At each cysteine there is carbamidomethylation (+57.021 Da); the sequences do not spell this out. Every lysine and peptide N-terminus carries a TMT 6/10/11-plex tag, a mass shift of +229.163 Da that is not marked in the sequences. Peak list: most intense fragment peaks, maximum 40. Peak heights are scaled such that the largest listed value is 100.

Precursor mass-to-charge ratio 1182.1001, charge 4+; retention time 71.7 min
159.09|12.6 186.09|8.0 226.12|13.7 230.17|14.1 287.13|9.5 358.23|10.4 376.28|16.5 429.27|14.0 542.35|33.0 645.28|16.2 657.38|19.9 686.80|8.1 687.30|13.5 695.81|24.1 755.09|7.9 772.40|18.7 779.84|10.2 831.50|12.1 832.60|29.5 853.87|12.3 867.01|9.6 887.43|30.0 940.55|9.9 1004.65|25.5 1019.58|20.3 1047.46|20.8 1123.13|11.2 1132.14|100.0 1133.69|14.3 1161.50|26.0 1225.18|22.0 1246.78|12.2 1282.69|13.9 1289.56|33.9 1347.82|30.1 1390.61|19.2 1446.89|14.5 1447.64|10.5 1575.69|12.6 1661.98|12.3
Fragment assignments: 376.28: y1, 832.60: y3, 1004.65: y5, 1133.69: y6, 1246.78: y7, 1347.82: y8, 1446.89: y9, 1661.98: y11, 831.50: y11(2+), 867.01: y12(2+), 940.55: y13(2+), 1019.58: y15(2+), 1132.14: y17(2+), 755.09: y17(3+), 1225.18: y18(2+), 1282.69: y19(2+), 358.23: b1, 429.27: b2, 542.35: b3, 657.38: b4, 772.40: b5, 887.43: b6, 1047.46: b7, 1161.50: b8, 1289.56: b9, 1390.61: b10, 1447.64: b11, 1575.69: b12, 1123.13: y17-H2O(2+), 186.09: int(GQ), 226.12: int(PQ), 287.13: int(QTG), 159.09: immonium W, 230.17: cleaved tag
Proposed sequence: QAIDDDCNQTGQMTAGLLDWPQGTFASQVTLEGDKVK (99%)
PTMs: only the fixed ones; Chemical formula: C195[13C]12H329N50[15N]3O68S2; Theoretical neutral mass: 4724.3671 Da; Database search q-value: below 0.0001; Precursor neutral mass: 4724.371 Da; Order taken from the database: M13-L18, P21-Q22, G23-T24, S27-Q28, G33-D34, K35-V36

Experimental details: The sample derives from Mus musculus. The digestion used trypsin. Precursors were fragmented using HCD; instrument: Orbitrap Exploris 240.